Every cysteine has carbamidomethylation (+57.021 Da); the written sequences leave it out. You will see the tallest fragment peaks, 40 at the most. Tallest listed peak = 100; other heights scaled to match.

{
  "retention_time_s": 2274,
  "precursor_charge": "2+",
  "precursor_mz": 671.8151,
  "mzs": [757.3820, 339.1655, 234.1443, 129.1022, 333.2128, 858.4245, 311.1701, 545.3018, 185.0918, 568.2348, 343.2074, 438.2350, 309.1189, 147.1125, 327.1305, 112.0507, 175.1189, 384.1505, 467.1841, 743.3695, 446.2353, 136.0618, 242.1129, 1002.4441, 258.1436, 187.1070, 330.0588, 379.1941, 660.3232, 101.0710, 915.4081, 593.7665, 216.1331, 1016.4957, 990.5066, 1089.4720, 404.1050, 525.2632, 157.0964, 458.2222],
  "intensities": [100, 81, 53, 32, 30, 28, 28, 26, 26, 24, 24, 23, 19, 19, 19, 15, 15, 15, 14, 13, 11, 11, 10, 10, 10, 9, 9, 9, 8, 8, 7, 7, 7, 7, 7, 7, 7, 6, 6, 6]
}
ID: (-17.03)-QSQGTTPDTTPAR
Posterior probability: 99%
PTMs: cyclisation to pyroglutamate on the N-terminus | Monoisotopic mass: 1341.6161 Da | Precursor error: -0.3 ppm | Share of listed intensity explained: 41% | Cleavages seen: 8 of 12 | Observed mass: 1341.616 Da
Fragment assignments:
y7: 757.3820
y8: 858.4245
y5: 545.3018
b6-H2O: 568.2348
y3: 343.2074
b3-H2O: 309.1189
b3: 327.1305
y1: 175.1189
b4: 384.1505
b5-H2O: 467.1841
y7++: 379.1941
y6: 660.3232
immonium Q: 101.0710
y10: 1016.4957

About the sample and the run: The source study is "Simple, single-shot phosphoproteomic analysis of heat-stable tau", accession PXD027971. Species listed for the study: Macaca mulatta and Rattus norvegicus. The sample: material: dorsolateral prefrontal cortex; time: 19.5 years of age; age group: aged, low tau phosphorylation; extract: heat-stable fraction, total lysate (unenriched). Digestion protease: trypsin. The peptides were measured on Q Exactive.